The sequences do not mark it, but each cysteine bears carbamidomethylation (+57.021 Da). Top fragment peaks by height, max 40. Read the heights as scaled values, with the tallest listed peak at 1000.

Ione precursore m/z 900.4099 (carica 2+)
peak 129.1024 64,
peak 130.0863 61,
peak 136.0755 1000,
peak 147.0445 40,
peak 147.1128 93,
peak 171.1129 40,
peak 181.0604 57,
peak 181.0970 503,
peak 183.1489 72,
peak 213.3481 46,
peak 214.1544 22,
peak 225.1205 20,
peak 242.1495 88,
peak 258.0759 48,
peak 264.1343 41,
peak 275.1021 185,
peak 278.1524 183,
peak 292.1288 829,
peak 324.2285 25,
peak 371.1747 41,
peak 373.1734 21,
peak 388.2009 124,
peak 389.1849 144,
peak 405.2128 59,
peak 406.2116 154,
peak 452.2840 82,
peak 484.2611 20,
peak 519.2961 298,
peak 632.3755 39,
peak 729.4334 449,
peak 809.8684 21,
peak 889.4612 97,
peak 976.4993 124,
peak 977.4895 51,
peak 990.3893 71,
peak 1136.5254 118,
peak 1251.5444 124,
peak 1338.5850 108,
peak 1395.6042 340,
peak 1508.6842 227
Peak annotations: 147.1128 (y(1)), 278.1524 (y(2)), 406.2116 (y(3)), 519.2961 (y(4)), 632.3755 (y(5)), 729.4334 (y(6)), 889.4612 (y(7)), 976.4993 (y(8)), 1136.5254 (y(9)), 1251.5444 (y(10)), 1338.5850 (y(11)), 1395.6042 (y(12)), 1508.6842 (y(13)), 292.1288 (b(2)), 405.2128 (b(3)), 129.1024 (y(1)-H2O), 130.0863 (y(1)-NH3), 388.2009 (y(3)-H2O), 389.1849 (y(3)-NH3), 809.8684 (y(14)-H2O^2), 275.1021 (b(2)-NH3), 264.1343 (a(2)), 171.1129 (int. LG), 214.1544 (int. QL-CO), 242.1495 (int. QL), 324.2285 (int. PIL), 371.1747 (int. CPI), 373.1734 (int. LGSD), 452.2840 (int. PILQ), 484.2611 (int. CPIL), 136.0755 (imm. Y)
Peptide: YQLGSDCSCPILQMK
Estimated confidence: near certain, 99%
Alternative assignments: none found
PTMs: only the fixed ones | Formula: C75H122N20O25S3 | Monoisotopic mass: 1798.8052 Da | Observed mass: 1798.805 Da | Residues the ladder does not order: Y1-Q2

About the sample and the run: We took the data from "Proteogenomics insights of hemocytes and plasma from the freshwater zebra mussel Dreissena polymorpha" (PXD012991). The sample was obtained from Dreissena polymorpha. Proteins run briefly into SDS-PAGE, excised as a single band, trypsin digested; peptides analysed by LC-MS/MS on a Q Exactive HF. Digestion protease: trypsin.